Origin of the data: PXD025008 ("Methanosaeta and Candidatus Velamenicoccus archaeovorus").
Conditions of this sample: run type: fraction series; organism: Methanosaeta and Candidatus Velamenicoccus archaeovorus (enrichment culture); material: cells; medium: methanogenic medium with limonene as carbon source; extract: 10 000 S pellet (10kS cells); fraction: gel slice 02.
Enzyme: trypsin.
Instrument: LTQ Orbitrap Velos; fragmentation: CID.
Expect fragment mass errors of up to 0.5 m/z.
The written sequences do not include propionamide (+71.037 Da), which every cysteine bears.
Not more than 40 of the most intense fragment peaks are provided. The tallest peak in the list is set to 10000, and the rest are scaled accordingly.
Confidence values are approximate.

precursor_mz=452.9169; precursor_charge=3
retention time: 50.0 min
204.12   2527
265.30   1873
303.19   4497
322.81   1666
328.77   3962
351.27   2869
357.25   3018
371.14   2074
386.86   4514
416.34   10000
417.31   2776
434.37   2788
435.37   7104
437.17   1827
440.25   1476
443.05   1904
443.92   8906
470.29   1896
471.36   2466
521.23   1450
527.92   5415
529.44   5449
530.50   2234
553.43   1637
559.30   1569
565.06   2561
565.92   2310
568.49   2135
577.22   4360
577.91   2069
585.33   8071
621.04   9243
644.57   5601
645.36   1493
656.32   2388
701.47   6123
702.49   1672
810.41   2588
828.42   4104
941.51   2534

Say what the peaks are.
204.12 y(2); 265.30 y(5)(2+); 303.19 y(3); 322.81 y(6)(2+); 328.77 b(7)(2+); 351.27 y(7)(2+); 357.25 b(8)(2+); 371.14 b(4); 386.86 y(8)(2+); 416.34 y(4); 417.31 y(4) M+1; 470.29 b(5); 471.36 b(10)(2+); 527.92 b(11)(2+); 529.44 y(5); 530.50 y(5) M+1; 568.49 b(12)-18(2+); 577.22 b(12)(2+); 585.33 b(6); 644.57 y(6); 656.32 b(7); 701.47 y(7); 702.49 y(7) M+1; 810.41 b(9)-18; 828.42 b(9); 941.51 b(10)

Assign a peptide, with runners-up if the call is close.
IGAEVDAGDILVGK
Est. probability: 0.99

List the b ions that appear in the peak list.
b4, b5, b6, b7, b8, b9, b10, b11 and b12.

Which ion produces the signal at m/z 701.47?
m/z 701.47 is assigned as y(7), that is, the last 7 residues (GDILVGK), charge 1+.

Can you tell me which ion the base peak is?
Assignment for m/z 416.34: y(4), i.e. the last 4 residues (LVGK), charge 1+.

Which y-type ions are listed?
y2, y3, y4, y5, y6, y7 and y8.